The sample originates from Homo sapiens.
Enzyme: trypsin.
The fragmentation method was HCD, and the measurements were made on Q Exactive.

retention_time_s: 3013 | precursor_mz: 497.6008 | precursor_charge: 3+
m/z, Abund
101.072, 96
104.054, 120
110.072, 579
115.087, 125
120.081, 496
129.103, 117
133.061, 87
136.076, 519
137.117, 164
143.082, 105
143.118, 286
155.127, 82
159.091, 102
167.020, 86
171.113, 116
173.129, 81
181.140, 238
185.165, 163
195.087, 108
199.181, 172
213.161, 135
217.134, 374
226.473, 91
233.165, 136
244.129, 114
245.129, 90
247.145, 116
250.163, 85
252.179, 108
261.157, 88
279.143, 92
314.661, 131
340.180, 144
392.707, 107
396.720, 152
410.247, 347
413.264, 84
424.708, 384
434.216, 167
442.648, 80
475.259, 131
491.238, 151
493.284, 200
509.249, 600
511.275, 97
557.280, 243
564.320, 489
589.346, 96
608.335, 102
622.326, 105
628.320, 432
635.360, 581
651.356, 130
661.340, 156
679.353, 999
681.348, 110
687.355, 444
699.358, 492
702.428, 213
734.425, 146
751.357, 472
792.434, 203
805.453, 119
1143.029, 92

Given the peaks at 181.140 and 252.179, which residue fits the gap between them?
The gap amounts to 71.039; the matching residue is alanine (A) at residue mass 71.037.

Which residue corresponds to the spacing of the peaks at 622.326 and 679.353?
The residue mass of glycine (G) is 57.021, which matches the gap of 57.027.

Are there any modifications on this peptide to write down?
Reportable modification: yes; oxidation on M12 and a heavy SILAC label on R16.

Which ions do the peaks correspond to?
181.140: y1 +R[Label:13C(6)]
252.179: y2 +A
410.247: y4 +GT
557.280: y5 +M[Oxidation]
279.143: y5++
628.320: y6 +A
314.661: y6++
699.358: y7 +A
195.087: b2 +HG
509.249: b6
622.326: b7 +L
679.353: b8 +G
340.180: b8++
792.434: b9 +L
396.720: b9++
493.284: y5-CH4SO
247.145: y5-CH4SO++
564.320: y6-CH4SO
635.360: y7-CH4SO
681.348: y7-H2O
511.275: y11-H2O++
434.216: b5-H2O
491.238: b6-H2O
661.340: b8-H2O
651.356: a8
115.087: AA-CO internal
143.082: AA internal
143.118: LG-CO internal
171.113: LG internal
104.054: immonium M
110.072: immonium H

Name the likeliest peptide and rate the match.
HGGSLGLGLAAM[Oxidation]GTAR[Label:13C(6)]
Est. probability: 0.99

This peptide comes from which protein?
26S proteasome non-ATPase regulatory subunit 1 (PSMD1, Q99460), residues 475 to 490.

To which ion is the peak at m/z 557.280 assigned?
m/z 557.280, ion y5, the last 5 residues (MGTAR), charge 1+.